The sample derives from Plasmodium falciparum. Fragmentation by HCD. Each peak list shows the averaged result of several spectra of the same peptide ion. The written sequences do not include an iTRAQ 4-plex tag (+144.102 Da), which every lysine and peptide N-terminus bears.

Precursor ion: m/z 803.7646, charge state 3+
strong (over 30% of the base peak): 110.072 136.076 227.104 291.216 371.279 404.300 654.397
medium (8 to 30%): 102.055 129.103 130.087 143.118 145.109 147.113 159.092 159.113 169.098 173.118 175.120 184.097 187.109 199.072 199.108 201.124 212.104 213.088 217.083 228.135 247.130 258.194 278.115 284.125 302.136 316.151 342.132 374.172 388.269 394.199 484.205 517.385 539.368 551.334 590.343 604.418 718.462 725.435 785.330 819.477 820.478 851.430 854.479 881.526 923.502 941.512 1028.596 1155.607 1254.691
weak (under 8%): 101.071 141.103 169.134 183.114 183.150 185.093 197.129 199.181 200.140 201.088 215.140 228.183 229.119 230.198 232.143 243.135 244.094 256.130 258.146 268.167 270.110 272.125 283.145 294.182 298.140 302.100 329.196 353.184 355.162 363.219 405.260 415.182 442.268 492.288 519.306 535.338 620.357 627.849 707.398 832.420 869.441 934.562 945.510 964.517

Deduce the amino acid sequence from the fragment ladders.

Precursor m/z 803.7646, charge 3+, neutral mass 2408.272 Da.

Starting from water plus a proton (19.018), the y series reads from the C-terminus:
y1 291.216: +272.198 = K(+144.10)
y2 404.300: +113.084 = L/I
y3 517.385: +113.085 = L/I
y4 604.418: +87.033 = S
y5 718.462: +114.044 = N
y6 881.526: +163.064 = Y
y7 1028.596: +147.070 = F
y9 1254.691: +226.095 = a mass that would fit E + P
Delta mass, final y ion to intact peptide (MH+): 1154.59 = a gap of unknown composition

b-ion ladder, read starting at the N-terminus, from a single proton (1.007):
b1 258.194: +257.187 = L/I with the terminal +144.10
b2 371.279: +113.085 = L/I
b4 539.368: +168.089 = a mass that would fit A + P
b5 654.397: +115.029 = D
b6 725.435: +71.038 = A
b7 854.479: +129.044 = E
b8 941.512: +87.033 = S
b10 1155.607: +214.095 = a mass that would fit D + V

These singly charged ions give only part of the sequence: LL(168.089 Da)DAES(214.095 Da)(226.095 Da)FYNSLLK. Each L may be isoleucine.

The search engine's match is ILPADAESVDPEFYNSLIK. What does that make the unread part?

Gap 168.089 -> PA (168.090)
Gap 214.095 -> VD (214.095)
Gap 226.095 -> PE (226.095)
Whole peptide: calculated 2408.272 Da, measured 2408.272.

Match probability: 0.99
Peak labels:
immonium E: 102.055
immonium Y: 136.076
whole tag: 145.109
a1: 230.198
b1: 258.194
PAD internal: 284.125
y1: 291.216
ESV-H2O internal: 298.140
SVD internal: 302.136
ESV internal: 316.151
DPE internal: 342.132
PADA internal: 355.162
b2: 371.279
PEF internal: 374.172
y2: 404.300
PADAE internal: 484.205
y3: 517.385
b4: 539.368
y4: 604.418
y9^2: 627.849
b5: 654.397
y5: 718.462
b6: 725.435
b7: 854.479
y14-H2O^2: 869.441
y6: 881.526
b8-H2O: 923.502
b8: 941.512
y7: 1028.596
b10: 1155.607
y9: 1254.691